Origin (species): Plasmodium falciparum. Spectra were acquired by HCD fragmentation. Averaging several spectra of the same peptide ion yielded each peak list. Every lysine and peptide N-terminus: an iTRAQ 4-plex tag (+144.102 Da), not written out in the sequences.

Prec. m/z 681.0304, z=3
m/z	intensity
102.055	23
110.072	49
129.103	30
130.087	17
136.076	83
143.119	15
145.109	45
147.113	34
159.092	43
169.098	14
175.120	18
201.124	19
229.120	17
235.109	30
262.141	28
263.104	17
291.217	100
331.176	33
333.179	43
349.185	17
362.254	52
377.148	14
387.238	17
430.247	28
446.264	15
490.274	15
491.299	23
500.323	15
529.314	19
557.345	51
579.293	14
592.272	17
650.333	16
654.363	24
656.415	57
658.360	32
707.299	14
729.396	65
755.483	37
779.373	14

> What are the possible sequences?
ELIGVVIM(+15.99)ENEYEAK [confident]

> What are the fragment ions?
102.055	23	E immonium
110.072	49	unassigned
129.103	30	unassigned
130.087	17	unassigned
136.076	83	Y immonium
143.119	15	unassigned
145.109	45	tag ion
147.113	34	unassigned
159.092	43	unassigned
169.098	14	unassigned
175.120	18	unassigned
201.124	19	unassigned
229.120	17	unassigned
235.109	30	unassigned
262.141	28	unassigned
263.104	17	unassigned
291.217	100	y1
331.176	33	unassigned
333.179	43	unassigned
349.185	17	unassigned
362.254	52	y2
377.148	14	unassigned
387.238	17	b2
430.247	28	unassigned
446.264	15	unassigned
490.274	15	unassigned
491.299	23	y3
500.323	15	b3
529.314	19	unassigned
557.345	51	b4
579.293	14	unassigned
592.272	17	unassigned
650.333	16	unassigned
654.363	24	y4
656.415	57	b5
658.360	32	unassigned
707.299	14	unassigned
729.396	65	unassigned
755.483	37	b6
779.373	14	unassigned

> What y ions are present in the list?
y1, y2, y3 and y4.

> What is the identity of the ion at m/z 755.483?
m/z 755.483 is assigned as b6, that is, the first 6 residues (ELIGVV), charge 1+.

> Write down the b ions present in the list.
b2, b3, b4, b5 and b6.